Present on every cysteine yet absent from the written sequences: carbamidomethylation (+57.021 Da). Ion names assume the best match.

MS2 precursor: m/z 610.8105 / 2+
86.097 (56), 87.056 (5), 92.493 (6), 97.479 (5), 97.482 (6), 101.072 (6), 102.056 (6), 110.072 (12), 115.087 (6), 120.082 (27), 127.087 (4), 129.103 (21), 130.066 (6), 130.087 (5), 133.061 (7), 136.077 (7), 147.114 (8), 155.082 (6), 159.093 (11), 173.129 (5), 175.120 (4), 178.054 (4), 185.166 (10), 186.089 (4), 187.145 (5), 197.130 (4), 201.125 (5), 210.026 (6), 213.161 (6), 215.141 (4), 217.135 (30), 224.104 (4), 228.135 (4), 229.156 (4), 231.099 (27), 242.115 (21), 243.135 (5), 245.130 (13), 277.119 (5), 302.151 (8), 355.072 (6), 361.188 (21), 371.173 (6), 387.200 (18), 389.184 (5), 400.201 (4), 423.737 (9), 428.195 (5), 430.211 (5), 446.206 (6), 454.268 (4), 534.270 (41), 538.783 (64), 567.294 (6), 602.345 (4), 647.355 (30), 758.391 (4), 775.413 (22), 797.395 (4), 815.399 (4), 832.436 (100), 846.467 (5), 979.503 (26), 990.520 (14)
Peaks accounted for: immonium L/I = 86.097, immonium Q = 101.072, immonium F = 120.082, int(GP-CO) = 127.087, int(GP) = 155.082, int(GQ) = 186.089, int(PF-CO) = 217.135, b3-H2O = 224.104, y2 = 231.099, b3 = 242.115, int(PF) = 245.130, int(GPF) = 302.151, a4 = 361.188, b4-H2O = 371.173, y3 = 387.200, b4 = 389.184, b5-H2O = 428.195, int(PFGQ) = 430.211, b5 = 446.206, y4 = 534.270, y9 2+ = 538.783, y10 2+ = 567.294, y5 = 647.355, y6-NH3 = 758.391, y6 = 775.413, y7 = 832.436, y8 = 979.503, b9 = 990.520
Candidates:
- SGPFGQLFRPD - low
- SGPFGQIFRPD - low
The sequence fits with Ile and with Leu.

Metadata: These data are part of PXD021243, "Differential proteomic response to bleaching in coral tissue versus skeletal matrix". Conditions of this sample: organism: Montipora capitata; material: skeletal matrix; treatment: non-bleached. Proteolysis was carried out with trypsin. The measurements used Q Exactive as the mass spectrometer and HCD for fragmentation.